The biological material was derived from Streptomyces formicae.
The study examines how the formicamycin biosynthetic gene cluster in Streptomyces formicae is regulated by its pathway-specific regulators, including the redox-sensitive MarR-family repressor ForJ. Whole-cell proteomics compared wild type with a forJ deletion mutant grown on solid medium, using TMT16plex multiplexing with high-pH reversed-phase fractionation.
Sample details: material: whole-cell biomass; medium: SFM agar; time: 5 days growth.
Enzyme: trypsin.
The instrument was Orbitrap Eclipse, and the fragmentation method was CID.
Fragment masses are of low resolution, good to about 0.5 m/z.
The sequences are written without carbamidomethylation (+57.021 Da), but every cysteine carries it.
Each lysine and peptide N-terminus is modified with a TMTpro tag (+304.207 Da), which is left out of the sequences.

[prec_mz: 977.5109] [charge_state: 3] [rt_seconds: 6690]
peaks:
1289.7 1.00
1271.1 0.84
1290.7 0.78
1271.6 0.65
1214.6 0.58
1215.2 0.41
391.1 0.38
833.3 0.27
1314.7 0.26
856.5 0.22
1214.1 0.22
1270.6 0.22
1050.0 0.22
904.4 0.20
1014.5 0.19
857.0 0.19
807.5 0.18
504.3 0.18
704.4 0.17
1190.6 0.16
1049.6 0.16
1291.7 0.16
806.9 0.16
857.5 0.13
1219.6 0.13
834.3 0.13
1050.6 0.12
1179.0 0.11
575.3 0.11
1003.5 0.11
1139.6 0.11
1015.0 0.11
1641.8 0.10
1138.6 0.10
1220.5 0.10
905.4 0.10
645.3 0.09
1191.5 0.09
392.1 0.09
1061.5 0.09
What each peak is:
391.1 → y3 +SER
504.3 → y4 +L
575.3 → y5 +A
704.4 → y6 +E
833.3 → y7 +E
904.4 → y8 +A
1003.5 → y9 +V
1219.6 → y11 +SE
1641.8 → y15
1061.5 → b7
1190.6 → b8 +E
1289.7 → b9 +V
645.3 → b9++
806.9 → b12++ +PLL
856.5 → b13++ +V
1014.5 → b16++ +SEV
1050.0 → b17++ +A
1179.0 → b19++ +EE
1214.6 → b20++ +A
1271.1 → b21++ +L
1314.7 → b22++ +S
1271.6 → b9-H2O
392.1 → y3 M+1
834.3 → y7 M+1
905.4 → y8 M+1
1191.5 → b8 M+1
1220.5 → y11 M+1
1290.7 → b9 M+1
Best candidate: QEIGDDVEVPLLVSEVAEEALSER
P(correct): 90%
Modified residues: only the fixed ones
Molecular formula: C120[13C]7H209N29[15N]2O47
Mass error: +0.5 ppm
Share of listed intensity explained: 78%
Cleavages seen: 13 of 23
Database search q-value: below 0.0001
Taxon: Streptomyces formicae
Measured neutral mass: 2929.511 Da
Order not shown by the fragments: Q1-V7, P10-L12, S14-E15, E23-R24